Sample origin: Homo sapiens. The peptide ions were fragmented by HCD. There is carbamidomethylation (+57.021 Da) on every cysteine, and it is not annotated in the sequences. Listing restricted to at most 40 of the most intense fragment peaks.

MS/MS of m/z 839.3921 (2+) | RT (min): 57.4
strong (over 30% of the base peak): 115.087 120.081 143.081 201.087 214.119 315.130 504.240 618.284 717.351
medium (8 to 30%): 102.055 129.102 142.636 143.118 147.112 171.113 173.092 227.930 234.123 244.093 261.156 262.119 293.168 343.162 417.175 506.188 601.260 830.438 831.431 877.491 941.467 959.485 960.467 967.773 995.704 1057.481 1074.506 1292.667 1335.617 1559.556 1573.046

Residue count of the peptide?
The peptide has 14 residues.

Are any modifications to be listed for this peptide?
Yes. Reportable: carbamylation on the N-terminus.

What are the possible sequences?
[+43.0058]-VAENFDEIVNNENK, 99%

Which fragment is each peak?
b1 (143.08); y5 (618.28); b2 (214.12); a1 (115.09); y6 (717.35); internal-AE (201.09); immonium F (120.08); y4 (504.24); internal-AEN (315.13); internal-EN (244.09); y2 (261.16); b3 (343.16); y9 (1074.51); y1 (147.11); y8 (959.49); y7 (830.44); internal-AE-CO (173.09); y5-NH3 (601.26); y1-H2O (129.10); internal-ENFD (506.19); y8-H2O (941.47); internal-NF (262.12); y11 (1335.62); internal-NF-CO (234.12); immonium E (102.06); y9-NH3 (1057.48)

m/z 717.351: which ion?
m/z 717.351 is due to y6, that is, the last 6 residues (VNNENK), charge 1+.

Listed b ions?
b1, b2 and b3.